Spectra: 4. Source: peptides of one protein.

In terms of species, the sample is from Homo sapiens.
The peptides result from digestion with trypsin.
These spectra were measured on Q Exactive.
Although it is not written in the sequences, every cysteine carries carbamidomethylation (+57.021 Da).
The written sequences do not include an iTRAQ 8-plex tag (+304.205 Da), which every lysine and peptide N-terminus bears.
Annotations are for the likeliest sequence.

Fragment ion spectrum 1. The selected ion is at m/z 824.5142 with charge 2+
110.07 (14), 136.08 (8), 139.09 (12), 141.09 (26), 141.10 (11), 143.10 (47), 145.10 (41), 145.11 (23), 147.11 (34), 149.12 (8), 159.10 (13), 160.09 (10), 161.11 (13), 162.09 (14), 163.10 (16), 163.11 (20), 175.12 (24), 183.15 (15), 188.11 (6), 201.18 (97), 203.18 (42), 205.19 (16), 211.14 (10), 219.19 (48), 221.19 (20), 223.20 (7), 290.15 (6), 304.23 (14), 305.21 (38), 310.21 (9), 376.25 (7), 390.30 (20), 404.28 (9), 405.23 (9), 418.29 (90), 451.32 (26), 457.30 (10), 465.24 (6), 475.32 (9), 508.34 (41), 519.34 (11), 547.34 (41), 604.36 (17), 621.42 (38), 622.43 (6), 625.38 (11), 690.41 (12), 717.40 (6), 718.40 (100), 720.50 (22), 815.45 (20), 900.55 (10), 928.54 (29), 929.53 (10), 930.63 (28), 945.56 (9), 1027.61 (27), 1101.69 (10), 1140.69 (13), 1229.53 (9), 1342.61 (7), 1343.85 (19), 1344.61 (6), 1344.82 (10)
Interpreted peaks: [(310.21, "internal PIV"), (390.30, "a1"), (418.29, "b1"), (451.32, "y1"), (457.30, "y6-NH3(2+)"), (508.34, "y2"), (519.34, "a2"), (547.34, "b2"), (604.36, "b3"), (621.42, "y3"), (690.41, "a4"), (718.40, "b4"), (720.50, "y4"), (815.45, "b5"), (928.54, "b6"), (930.63, "y6"), (1027.61, "b7"), (1101.69, "y8"), (1140.69, "b8")]
ID: LEGNPIVLGK
Confidence in the match: 99%

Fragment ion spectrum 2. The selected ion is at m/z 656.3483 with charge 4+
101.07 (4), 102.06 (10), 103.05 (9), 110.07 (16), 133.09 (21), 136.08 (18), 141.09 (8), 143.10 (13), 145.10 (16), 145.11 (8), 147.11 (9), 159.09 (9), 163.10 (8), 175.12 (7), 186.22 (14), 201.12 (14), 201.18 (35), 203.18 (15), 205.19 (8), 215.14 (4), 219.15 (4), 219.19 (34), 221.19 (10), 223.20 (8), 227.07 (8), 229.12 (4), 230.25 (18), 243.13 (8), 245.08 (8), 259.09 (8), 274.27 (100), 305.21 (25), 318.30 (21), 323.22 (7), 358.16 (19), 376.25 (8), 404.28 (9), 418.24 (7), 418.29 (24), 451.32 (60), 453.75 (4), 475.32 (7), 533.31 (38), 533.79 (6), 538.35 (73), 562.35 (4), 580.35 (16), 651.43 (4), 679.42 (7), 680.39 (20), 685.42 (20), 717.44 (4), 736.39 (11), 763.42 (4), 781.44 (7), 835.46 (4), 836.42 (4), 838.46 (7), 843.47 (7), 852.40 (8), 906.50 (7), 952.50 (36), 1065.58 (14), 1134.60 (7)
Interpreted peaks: [(102.06, "E immonium"), (305.21, "cleaved tag"), (358.16, "internal IED"), (418.29, "b1"), (451.32, "y1"), (533.31, "b2"), (538.35, "y2"), (680.39, "b3"), (685.42, "y3"), (763.42, "b4-H2O"), (781.44, "b4"), (838.46, "b5"), (843.47, "y5"), (952.50, "b6"), (1065.58, "b7")]
ID: LDFTGNLIEDIEDGTFSK
Confidence in the match: 99%

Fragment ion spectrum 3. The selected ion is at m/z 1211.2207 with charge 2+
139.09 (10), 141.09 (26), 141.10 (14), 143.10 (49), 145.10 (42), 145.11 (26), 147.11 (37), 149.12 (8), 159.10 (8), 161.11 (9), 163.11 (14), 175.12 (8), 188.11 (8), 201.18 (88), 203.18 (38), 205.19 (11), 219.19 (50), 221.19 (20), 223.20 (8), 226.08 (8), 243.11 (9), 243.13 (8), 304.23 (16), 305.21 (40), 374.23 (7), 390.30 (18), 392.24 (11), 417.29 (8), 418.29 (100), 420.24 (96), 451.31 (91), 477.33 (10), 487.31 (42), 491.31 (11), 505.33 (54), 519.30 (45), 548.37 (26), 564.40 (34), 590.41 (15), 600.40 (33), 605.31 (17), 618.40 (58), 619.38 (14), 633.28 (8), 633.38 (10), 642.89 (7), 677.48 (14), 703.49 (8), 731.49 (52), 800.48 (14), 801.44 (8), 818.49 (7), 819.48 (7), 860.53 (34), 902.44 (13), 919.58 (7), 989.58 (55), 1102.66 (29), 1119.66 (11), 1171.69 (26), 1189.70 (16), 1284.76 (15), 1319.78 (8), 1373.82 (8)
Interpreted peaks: [(243.11, "internal NQ"), (243.13, "internal LE"), (390.30, "a1"), (418.29, "b1"), (451.31, "y1"), (477.33, "a2"), (487.31, "b2-H2O"), (505.33, "b2"), (564.40, "y2"), (590.41, "a3"), (600.40, "b3-H2O"), (677.48, "y3"), (703.49, "a4"), (731.49, "b4"), (860.53, "b5"), (919.58, "y5"), (989.58, "b6"), (1102.66, "b7"), (1119.66, "y7"), (1171.69, "b8-H2O"), (1189.70, "b8"), (1284.76, "b9-H2O"), (1319.78, "y9"), (1373.82, "b10")]
ID: LSLLEELSLAENQLLK
Confidence in the match: 99%

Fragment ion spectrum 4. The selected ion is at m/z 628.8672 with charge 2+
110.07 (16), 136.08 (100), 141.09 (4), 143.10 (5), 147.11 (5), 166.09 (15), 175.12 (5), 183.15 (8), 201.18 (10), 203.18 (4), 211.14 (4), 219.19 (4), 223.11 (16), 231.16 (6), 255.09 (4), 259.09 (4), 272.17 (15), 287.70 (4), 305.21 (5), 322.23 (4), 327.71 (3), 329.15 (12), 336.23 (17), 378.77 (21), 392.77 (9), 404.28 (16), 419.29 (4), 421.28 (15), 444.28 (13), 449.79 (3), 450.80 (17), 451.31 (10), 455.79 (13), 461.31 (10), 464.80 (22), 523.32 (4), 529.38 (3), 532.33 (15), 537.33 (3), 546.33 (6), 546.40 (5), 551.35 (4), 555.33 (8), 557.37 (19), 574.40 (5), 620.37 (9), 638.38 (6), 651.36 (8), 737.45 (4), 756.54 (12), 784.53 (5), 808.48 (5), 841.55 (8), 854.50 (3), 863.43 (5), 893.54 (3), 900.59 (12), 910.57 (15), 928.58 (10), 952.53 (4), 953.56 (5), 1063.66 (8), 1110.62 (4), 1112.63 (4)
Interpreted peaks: [(136.08, "Y immonium"), (166.09, "y1"), (183.15, "internal LP-CO"), (211.14, "internal LP"), (329.15, "y2"), (392.77, "b4(2+)"), (421.28, "b5(2+)"), (455.79, "b6-H2O(2+)"), (461.31, "b1"), (464.80, "b6(2+)"), (537.33, "b7-H2O(2+)"), (546.33, "b7(2+)"), (546.40, "a2"), (557.37, "b2-NH3"), (574.40, "b2"), (756.54, "a4"), (784.53, "b4"), (841.55, "b5"), (900.59, "a6"), (910.57, "b6-H2O"), (928.58, "b6")]
ID: RLPIGSYF
Confidence in the match: 99%
Probably co-isolated: VFSVAITPDHLEPR, charge 3, m/z 629.02; its peaks: y1 175.12, y2 272.17, b2 551.35, b3 638.38, y5 651.36, b4 737.45, b5 808.48, y7 863.43

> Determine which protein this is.
Mimecan (OGN, P20774).

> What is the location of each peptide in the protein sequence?
LDFTGNLIEDIEDGTFSK (148-165), LSLLEELSLAENQLLK (166-181), LEGNPIVLGK (272-281), RLPIGSYF (291-298).

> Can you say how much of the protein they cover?
17% (52 of 298 residues).